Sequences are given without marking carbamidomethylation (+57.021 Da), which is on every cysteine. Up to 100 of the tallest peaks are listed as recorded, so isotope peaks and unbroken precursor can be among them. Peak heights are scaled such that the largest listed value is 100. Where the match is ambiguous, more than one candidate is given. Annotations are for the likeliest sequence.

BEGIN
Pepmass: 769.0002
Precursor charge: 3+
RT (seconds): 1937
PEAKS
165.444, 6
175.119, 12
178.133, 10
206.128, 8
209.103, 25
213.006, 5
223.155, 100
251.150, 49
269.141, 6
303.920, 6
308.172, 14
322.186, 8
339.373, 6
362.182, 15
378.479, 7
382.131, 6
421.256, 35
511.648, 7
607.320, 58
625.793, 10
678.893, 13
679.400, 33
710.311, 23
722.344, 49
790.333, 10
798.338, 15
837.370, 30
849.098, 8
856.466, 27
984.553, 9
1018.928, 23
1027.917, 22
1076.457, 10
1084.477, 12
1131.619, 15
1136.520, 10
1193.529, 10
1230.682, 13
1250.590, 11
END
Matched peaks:
175.12	y1
223.16	a2
251.15	b2
322.19	y2
362.18	b3-H2O
421.26	y3
607.32	y5
625.79	y13 2+
710.31	b6
722.34	y6
798.34	y16 2+
837.37	y7
1018.93	y20-H2O 2+
1027.92	y20 2+
1084.48	y21 2+
1136.52	y11
1250.59	y13
Top candidate: HIEQSDQGCGGGGGKDN[Deamidated]ADVFR
Estimated confidence: 99%
Other contenders: nothing close
Modified residues: deamidation on N17 | Chemical formula: C92H141N31O37S | Calculated monoisotopic mass: 2303.9825 Da | Share of listed intensity explained: 66% | Bond coverage: 11 of 21 | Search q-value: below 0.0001

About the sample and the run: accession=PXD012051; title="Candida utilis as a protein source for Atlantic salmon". The sample derives from Salmo salar. Recorded for this sample: material: blood plasma. Digestion protease: trypsin. Measurements were performed with Q Exactive as the instrument.